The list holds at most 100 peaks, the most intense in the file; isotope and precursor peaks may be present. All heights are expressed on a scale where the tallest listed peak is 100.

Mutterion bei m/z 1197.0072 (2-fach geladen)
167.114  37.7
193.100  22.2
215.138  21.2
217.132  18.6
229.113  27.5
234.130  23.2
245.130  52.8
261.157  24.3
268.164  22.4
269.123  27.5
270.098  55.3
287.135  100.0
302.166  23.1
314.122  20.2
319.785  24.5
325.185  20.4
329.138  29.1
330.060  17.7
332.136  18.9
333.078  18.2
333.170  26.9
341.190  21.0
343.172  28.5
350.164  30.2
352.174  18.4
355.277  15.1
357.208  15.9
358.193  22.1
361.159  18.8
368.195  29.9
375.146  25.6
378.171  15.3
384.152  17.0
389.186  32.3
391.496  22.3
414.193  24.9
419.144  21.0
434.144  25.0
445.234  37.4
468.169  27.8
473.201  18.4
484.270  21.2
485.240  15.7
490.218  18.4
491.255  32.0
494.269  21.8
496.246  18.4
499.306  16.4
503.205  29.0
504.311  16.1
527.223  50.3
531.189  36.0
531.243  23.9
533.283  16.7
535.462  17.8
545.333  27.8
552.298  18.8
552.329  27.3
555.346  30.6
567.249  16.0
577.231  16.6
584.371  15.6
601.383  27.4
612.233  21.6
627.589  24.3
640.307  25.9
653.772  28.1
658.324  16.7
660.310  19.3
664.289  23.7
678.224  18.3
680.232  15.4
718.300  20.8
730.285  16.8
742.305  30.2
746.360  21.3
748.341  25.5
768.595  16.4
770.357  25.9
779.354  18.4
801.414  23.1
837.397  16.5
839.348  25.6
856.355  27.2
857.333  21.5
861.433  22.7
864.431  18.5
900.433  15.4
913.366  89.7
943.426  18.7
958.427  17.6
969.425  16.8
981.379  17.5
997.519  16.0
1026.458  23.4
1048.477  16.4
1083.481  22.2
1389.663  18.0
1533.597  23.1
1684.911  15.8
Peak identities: b3-H2O at 269.123; b3 at 287.135; y4 at 496.246; b5 at 503.205; y13-H2O 2+ at 664.289; y14-NH3 2+ at 730.285; y6 at 742.305; y8 at 856.355; y9 at 913.366; y10 at 1026.458; b10 at 1048.477; y11 at 1083.481; y15 at 1533.597
Suggested sequence: TGQTDPFLGMMMGLGGGMDFDSK - 90%
Molecular formula: C101H157N25O34S4; Calculated mass: 2392.0208 Da; Precursor mass error: -8.7 ppm; Intensity explained: 18%; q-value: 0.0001; Protein's organism: Rattus norvegicus; Order not fixed by the main ion series: T1-Q3, T4-D5, P6-L8, G9-M10, M18-D19, F20-K23

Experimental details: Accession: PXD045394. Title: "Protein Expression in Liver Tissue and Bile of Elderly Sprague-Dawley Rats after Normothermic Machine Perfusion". The analysed material came from Rattus norvegicus. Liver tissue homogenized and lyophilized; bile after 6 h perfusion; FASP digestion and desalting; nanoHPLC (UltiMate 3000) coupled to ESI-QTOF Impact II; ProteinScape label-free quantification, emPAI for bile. Recorded for this sample: strain: Sprague-Dawley; material: liver tissue. The peptides result from digestion with trypsin. Acquisition was done on impact II.